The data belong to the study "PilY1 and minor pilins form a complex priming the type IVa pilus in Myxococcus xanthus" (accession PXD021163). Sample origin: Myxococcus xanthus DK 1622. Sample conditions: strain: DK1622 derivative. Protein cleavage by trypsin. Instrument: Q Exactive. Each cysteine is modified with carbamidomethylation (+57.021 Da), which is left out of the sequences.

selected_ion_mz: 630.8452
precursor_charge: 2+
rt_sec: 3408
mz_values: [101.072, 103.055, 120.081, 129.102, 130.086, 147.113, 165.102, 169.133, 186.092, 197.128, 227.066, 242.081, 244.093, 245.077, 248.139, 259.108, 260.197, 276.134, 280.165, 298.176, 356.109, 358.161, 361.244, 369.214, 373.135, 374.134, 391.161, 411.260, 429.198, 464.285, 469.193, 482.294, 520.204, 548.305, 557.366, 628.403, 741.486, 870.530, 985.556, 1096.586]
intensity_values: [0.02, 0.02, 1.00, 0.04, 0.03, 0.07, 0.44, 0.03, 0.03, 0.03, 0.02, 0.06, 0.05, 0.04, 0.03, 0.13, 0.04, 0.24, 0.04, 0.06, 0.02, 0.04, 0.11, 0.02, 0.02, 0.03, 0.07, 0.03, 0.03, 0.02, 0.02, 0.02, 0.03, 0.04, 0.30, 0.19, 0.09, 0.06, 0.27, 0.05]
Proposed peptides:
#1 FQDEIAPVTLK: 99%
Modifications: none
Chemical formula: C58H93N13O18
Share of listed intensity explained: 83%
Cleavages seen: 8 of 10
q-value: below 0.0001
Source protein: Beta-ketothiolase (bktB, Q1D003)
Precursor neutral mass: 1259.676 Da
Matched peaks: y1 at 147.11; y2 at 260.20; y3 at 361.24; y5 at 557.37; y6 at 628.40; y7 at 741.49; y8 at 870.53; y9 at 985.56; b2 at 276.13; b3 at 391.16; b4 at 520.20; y1-H2O at 129.10; y1-NH3 at 130.09; y10-H2O++ at 548.31; b2-NH3 at 259.11; b3-NH3 at 374.13; a2 at 248.14; internal PV-CO at 169.13; internal PV at 197.13; internal DE-H2O at 227.07; internal QD at 244.09; internal DE at 245.08; internal PVT-H2O at 280.17; internal PVT at 298.18; internal DEI at 358.16; internal APVT at 369.21; internal QDE at 373.14; internal PVTL at 411.26; internal DEIA at 429.20; imm Q at 101.07; imm F at 120.08